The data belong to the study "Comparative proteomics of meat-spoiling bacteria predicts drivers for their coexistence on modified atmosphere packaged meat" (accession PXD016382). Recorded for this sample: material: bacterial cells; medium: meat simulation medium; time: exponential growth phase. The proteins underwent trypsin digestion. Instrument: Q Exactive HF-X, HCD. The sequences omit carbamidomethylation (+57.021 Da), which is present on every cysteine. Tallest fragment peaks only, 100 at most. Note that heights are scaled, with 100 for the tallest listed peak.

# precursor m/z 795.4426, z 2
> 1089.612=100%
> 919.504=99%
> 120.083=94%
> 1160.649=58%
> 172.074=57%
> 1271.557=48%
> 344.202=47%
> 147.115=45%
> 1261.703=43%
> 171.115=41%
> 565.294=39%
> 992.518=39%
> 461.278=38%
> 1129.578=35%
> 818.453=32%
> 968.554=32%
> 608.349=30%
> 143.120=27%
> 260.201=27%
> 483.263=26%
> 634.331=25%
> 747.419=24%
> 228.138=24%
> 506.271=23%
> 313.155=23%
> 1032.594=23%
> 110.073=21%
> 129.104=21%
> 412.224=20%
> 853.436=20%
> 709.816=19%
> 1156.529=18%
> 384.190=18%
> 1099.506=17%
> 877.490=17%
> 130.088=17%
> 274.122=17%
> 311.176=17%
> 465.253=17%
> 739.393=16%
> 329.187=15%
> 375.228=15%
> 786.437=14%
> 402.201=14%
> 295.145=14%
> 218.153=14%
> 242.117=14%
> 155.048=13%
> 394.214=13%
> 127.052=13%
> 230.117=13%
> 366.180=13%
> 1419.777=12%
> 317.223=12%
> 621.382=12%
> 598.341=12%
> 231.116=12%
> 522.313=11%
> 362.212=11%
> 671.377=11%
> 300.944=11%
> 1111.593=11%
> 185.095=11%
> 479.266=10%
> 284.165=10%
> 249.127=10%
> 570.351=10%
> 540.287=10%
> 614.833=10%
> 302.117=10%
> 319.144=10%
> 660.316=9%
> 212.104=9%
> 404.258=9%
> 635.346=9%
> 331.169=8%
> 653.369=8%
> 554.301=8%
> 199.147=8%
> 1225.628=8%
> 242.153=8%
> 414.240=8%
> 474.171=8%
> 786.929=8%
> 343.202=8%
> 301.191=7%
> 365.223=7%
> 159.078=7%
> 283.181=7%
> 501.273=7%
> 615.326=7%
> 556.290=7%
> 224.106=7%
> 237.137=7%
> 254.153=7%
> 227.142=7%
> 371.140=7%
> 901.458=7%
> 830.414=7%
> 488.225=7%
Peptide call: VAGTTAGITALQMDIK
Assignment confidence: 0.99
Molecular formula: C68H120N18O23S; Monoisotopic mass: 1588.8494 Da; Precursor mass error: +13.3 ppm; Share of listed intensity explained: 44%; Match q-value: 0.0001; Organism: Carnobacterium divergens; Neutral mass: 1588.871 Da; Order not fixed by the main ion series: V1-A2
Matched peaks: y1-H2O at 129.10, y1-NH3 at 130.09, a2 at 143.12, y1 at 147.12, b2 at 171.12, AGT-H2O internal at 212.10, b3 at 228.14, AGT internal at 230.12, AGI internal at 242.15, y2 at 260.20, a4 at 301.19, b4-H2O at 311.18, b4 at 329.19, TAGI internal at 343.20, y3 at 375.23, b5-H2O at 412.22, TALQ internal at 414.24, b6-H2O at 483.26, LQMD internal at 488.23, b6 at 501.27, y4 at 506.27, b7-H2O at 540.29, y5 at 634.33, b8-H2O at 653.37, b8 at 671.38, y6 at 747.42, precursor-H2O²⁺ at 786.44, precursor-NH3²⁺ at 786.93, y7 at 818.45, y8 at 919.50, y9 at 1032.59, y10 at 1089.61, y11 at 1160.65, y12 at 1261.70, y14 at 1419.78